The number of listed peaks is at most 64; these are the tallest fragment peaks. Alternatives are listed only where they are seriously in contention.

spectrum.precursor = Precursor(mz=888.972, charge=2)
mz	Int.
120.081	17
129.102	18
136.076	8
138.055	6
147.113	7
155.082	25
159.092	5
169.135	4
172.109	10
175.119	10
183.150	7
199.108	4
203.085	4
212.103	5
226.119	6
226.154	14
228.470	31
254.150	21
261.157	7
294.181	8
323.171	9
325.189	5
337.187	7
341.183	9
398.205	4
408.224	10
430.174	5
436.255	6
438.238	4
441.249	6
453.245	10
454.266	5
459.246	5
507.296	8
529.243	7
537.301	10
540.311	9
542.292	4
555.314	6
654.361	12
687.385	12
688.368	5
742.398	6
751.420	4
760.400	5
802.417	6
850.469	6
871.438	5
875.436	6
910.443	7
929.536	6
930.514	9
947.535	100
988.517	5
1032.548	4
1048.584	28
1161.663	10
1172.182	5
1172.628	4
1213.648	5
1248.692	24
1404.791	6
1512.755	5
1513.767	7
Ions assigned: 147.113 (y1 +K); 261.157 (y2 +N); 408.224 (y3 +F); 507.296 (y4 +V); 654.361 (y5 +F); 947.535 (y8 +PPV); 1048.584 (y9 +T); 1161.663 (y10 +L); 1248.692 (y11 +S); 1404.791 (y13 +GV); 751.420 (y14++ +P); 430.174 (b5); 529.243 (b6 +V); 129.102 (y1-H2O); 930.514 (y8-NH3); 155.082 (internal PG); 199.108 (internal TP); 254.150 (internal PGV); 294.181 (internal PPV); 341.183 (internal PGVS); 441.249 (internal PPVF); 454.266 (internal PGVSL); 555.314 (internal PGVSLT); 687.385 (internal PPVFVF); 120.081 (immonium F)
Ranked matches:
- SGMPGVSLTPPVFVFNK | 0.99
Modified residues: none
Calculated mass: 1775.9280 Da
Backbone bonds with an ion: 12 of 16
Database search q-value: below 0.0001
Source protein: Transmembrane and coiled-coil domain protein 3 (TMCC3, Q9ULS5)
Neutral mass: 1775.929 Da

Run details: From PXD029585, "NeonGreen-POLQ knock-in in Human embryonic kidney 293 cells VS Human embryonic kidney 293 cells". Origin (species): Homo sapiens. Recorded for this sample: strain: HEK-293T; material: nuclear extract; extract: mNeonGreen-Trap immunoprecipitation. Digestion of the proteins employed trypsin. Which instrument and fragmentation? Orbitrap Exploris 480 and HCD.